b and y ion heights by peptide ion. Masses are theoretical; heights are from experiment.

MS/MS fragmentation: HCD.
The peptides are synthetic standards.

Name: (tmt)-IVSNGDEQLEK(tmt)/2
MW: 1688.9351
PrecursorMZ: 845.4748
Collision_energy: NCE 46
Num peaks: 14
343.254 100 b(1)
376.276 39 y(1)
442.323 35 b(2)
505.318 19 y(2)
529.355 15 b(3)
618.402 11 y(3)
643.398 7 b(4)
700.419 4 b(5)
746.461 3 y(4)
815.446 24 b(6)
875.504 4 y(5)
944.489 7 b(7)
1047.552 1 y(7)
1072.547 4 b(8)

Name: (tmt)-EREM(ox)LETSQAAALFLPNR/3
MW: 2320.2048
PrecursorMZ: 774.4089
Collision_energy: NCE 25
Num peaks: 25
175.119 20 y(1)
322.682 5 b(3) 2+
386.215 60 y(3)
499.299 35 y(4)
517.263 25 b(6) 2+
567.787 20 b(7) 2+
611.303 15 b(8) 2+
644.357 5 b(3)
646.367 95 y(5)
675.332 65 b(9) 2+
710.851 85 b(10) 2+
746.369 90 b(11) 2+
759.451 75 y(6)
781.888 100 b(12) 2+
830.488 75 y(7)
838.430 80 b(13) 2+
839.435 40 y(15) 2+
901.525 70 y(8)
911.964 55 b(14) 2+
968.506 40 b(15) 2+
972.562 55 y(9)
1074.054 10 b(17) 2+
1100.621 15 y(10)
1187.653 15 y(11)
1288.701 10 y(12)

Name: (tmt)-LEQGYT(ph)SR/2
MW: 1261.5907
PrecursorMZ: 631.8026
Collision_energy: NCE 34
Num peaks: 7
175.119 62 y(1)
262.151 100 y(2)
343.254 32 b(1)
472.297 49 b(2)
600.355 34 b(3)
657.377 37 b(4)
820.440 19 b(5)

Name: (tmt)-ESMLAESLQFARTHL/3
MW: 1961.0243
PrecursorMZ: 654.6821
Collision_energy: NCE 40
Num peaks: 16
132.102 7 y(1)
269.161 19 y(2)
359.213 15 b(1)
446.245 34 b(2)
577.285 98 b(3)
597.347 18 y(5)
690.369 100 b(4)
744.415 32 y(6)
761.406 59 b(5)
796.919 11 b(12) 2+
872.474 44 y(7)
890.449 32 b(6)
977.481 21 b(7)
985.558 9 y(8)
1072.590 15 y(9)
1201.632 7 y(10)

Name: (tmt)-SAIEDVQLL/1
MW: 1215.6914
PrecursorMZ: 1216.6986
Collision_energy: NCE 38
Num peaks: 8
317.202 28 b(1)
388.239 60 b(2)
501.323 28 b(3)
630.366 19 b(4)
745.393 100 b(5)
844.461 14 b(6)
972.520 11 b(7)
1085.604 1 b(8)

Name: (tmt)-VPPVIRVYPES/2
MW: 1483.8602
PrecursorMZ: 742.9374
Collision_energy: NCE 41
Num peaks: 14
235.092 1 y(2)
329.239 62 b(1)
332.145 13 y(3)
426.291 3 b(2)
446.303 7 b(6) 2+
495.209 5 y(4)
578.822 2 y(10) 2+
622.413 23 b(4)
735.497 5 b(5)
750.378 5 y(6)
863.462 6 y(7)
962.531 6 y(8)
1059.583 30 y(9)
1156.636 100 y(10)

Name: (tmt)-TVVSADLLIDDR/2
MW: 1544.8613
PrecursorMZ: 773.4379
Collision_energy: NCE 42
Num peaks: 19
175.119 76 y(1)
290.146 100 y(2)
331.218 44 b(1)
405.173 7 y(3)
430.286 31 b(2)
518.257 4 y(4)
529.355 19 b(3)
616.387 13 b(4)
631.341 4 y(5)
687.424 5 b(5)
744.425 32 y(6)
802.451 56 b(6)
859.452 3 y(7)
915.535 17 b(7)
930.489 3 y(8)
1017.521 5 y(9)
1028.619 4 b(8)
1116.589 5 y(10)
1215.658 2 y(11)

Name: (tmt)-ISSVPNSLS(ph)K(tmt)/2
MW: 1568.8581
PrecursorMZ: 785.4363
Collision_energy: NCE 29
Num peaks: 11
343.254 48 b(1)
376.276 100 y(1)
430.286 23 b(2)
517.318 54 b(3)
616.387 89 b(4)
713.440 6 b(5)
827.482 7 b(6)
914.514 8 b(7)
954.486 13 y(6)
1027.599 6 b(8)
1227.618 6 y(9)

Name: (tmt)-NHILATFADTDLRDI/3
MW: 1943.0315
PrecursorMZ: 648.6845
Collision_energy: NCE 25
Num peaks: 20
132.102 12 y(1)
297.682 47 b(3) 2+
354.224 81 b(4) 2+
389.742 100 b(5) 2+
440.266 87 b(6) 2+
481.272 38 b(2)
513.800 32 b(7) 2+
516.314 30 y(4)
549.319 47 b(8) 2+
583.788 21 y(10) 2+
594.356 35 b(3)
606.832 32 b(9) 2+
732.389 36 y(6)
778.477 21 b(5)
847.416 82 y(7)
879.525 22 b(6)
918.453 96 y(8)
1065.521 40 y(9)
1166.569 22 y(10)
1237.606 31 y(11)

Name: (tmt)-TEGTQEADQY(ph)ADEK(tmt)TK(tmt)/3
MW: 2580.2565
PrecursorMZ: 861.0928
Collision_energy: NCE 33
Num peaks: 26
331.218 13 b(1)
376.276 16 y(1)
417.794 20 y(3) 2+
460.260 21 b(2)
477.323 15 y(2)
482.316 100 y(4) 2+
517.282 5 b(3)
539.829 9 y(5) 2+
575.348 7 y(6) 2+
618.330 9 b(4)
696.862 4 y(7) 2+
746.388 10 b(5)
760.892 9 y(8) 2+
818.405 5 y(9) 2+
853.924 13 y(10) 2+
875.431 16 b(6)
918.445 4 y(11) 2+
946.468 9 b(7)
963.624 5 y(4)
1032.998 2 y(13) 2+
1052.977 3 b(14) 2+
1061.495 32 b(8)
1078.651 3 y(5)
1149.688 3 y(6)
1189.553 3 b(9)
1618.647 8 b(12)